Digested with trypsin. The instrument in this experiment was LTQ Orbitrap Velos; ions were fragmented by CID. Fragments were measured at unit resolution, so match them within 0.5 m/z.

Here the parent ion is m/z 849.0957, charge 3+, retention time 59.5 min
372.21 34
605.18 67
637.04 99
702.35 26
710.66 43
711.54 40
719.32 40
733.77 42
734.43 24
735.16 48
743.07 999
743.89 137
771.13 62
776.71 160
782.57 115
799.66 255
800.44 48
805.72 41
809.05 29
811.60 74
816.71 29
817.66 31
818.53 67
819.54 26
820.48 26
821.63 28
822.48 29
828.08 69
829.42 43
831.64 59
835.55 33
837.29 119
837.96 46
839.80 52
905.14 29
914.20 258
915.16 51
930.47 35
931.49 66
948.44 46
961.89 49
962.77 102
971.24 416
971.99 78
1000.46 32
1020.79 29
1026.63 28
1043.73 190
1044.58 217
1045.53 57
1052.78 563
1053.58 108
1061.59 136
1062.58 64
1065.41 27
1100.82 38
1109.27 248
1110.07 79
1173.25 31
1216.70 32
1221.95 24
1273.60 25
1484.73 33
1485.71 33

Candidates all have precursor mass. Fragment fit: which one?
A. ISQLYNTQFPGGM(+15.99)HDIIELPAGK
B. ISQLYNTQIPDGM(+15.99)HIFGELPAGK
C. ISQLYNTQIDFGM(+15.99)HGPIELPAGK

The peptide is ISQLYNTQIPDGM(+15.99)HIFGELPAGK (B).

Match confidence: confident
Marked peaks: 372.21 is y4 | 818.53 is y8 | 637.04 is y12(2+) | 1484.73 is y14 | 743.07 is y14(2+) | 799.66 is y15(2+) | 914.20 is y17(2+) | 971.24 is y18(2+) | 1052.78 is y19(2+) | 1109.27 is y20(2+) | 1173.25 is y21(2+) | 782.57 is y21(3+) | 1216.70 is y22(2+) | 605.18 is b5 | 719.32 is b6 | 948.44 is b8 | 1061.59 is b9 | 1273.60 is b11 | 930.47 is b8-18 | 1044.58 is b9-17 | 1043.73 is y19-18(2+) or b9-18 | 819.54 is y8 13C | 1045.53 is b9-17 13C | 1062.58 is b9 13C | 1485.71 is y14 13C